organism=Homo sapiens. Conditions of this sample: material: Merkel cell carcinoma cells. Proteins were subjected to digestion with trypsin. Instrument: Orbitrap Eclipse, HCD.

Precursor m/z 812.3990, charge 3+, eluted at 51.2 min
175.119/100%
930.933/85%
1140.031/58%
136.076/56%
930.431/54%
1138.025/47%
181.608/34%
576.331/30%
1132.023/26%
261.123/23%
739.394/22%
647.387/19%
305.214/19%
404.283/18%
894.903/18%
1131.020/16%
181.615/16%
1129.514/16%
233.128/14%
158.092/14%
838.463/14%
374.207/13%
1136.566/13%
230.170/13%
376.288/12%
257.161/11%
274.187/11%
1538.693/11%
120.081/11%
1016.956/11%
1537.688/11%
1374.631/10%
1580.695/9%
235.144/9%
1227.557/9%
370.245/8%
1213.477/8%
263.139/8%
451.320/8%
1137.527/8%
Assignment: [TMTpro]-VGDYVYFENSSSNPYLVR, carrying a sodium ion in place of a proton (+21.982 Da) at an undetermined site (confidence 40%)
Peak assignments:
| m/z | ion |
|---|---|
| 120.08 | imm(F) |
| 136.08 | imm(Y) |
| 158.09 | y1-NH3 |
| 175.12 | y1 |
| 233.13 | int. PY-CO |
| 235.14 | int. YV-CO |
| 257.16 | y2-NH3 |
| 261.12 | int. PY |
| 263.14 | int. YV |
| 274.19 | y2 |
| 305.21 | cleaved tag |
| 370.25 | y3-NH3 |
| 374.21 | int. PYL |
| 376.29 | a1 |
| 404.28 | b1 |
| 576.33 | b3 |
| 647.39 | y5 |
| 739.39 | b4 |
| 838.46 | b5 |
| 930.43 | y15(2+) |
| 930.93 | y15(2+)+i |
| 1136.57 | y10 |
| 1580.70 | y13-NH3 |